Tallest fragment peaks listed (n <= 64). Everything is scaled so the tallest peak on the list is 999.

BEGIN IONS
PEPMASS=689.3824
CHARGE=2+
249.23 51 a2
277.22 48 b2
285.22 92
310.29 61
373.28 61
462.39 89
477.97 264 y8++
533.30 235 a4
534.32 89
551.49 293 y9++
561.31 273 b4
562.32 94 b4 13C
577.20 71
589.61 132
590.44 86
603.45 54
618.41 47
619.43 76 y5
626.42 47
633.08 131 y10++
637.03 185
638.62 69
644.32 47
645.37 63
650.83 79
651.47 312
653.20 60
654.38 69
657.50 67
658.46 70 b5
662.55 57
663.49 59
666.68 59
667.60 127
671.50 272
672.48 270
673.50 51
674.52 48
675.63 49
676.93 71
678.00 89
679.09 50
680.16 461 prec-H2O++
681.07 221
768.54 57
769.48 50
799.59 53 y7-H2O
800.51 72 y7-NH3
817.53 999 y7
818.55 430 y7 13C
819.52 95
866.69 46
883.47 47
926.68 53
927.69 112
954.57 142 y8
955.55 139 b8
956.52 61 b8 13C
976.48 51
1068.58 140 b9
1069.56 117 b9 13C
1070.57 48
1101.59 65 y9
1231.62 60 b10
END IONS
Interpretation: IYFHPTPVLYK
Match confidence: 99%
Mods: none | Monoisotopic mass: 1376.7493 Da | Mass error: +0.7 ppm | Backbone bonds with an ion: 9 of 10 | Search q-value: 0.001 | Precursor neutral mass: 1376.750 Da | Order taken from the database: P7-V8

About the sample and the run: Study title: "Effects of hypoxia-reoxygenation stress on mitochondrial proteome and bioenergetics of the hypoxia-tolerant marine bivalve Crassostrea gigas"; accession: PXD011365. Sample species: Magallana gigas. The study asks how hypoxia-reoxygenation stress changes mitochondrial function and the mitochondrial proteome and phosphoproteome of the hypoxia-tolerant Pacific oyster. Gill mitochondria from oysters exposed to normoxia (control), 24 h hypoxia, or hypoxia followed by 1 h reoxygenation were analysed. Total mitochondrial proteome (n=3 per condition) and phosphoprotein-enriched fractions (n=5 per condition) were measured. Sample conditions: material: gill mitochondria; extract: phosphoprotein-enriched mitochondrial proteins. The peptides result from digestion with trypsin. Expect fragment mass errors of up to 0.5 m/z.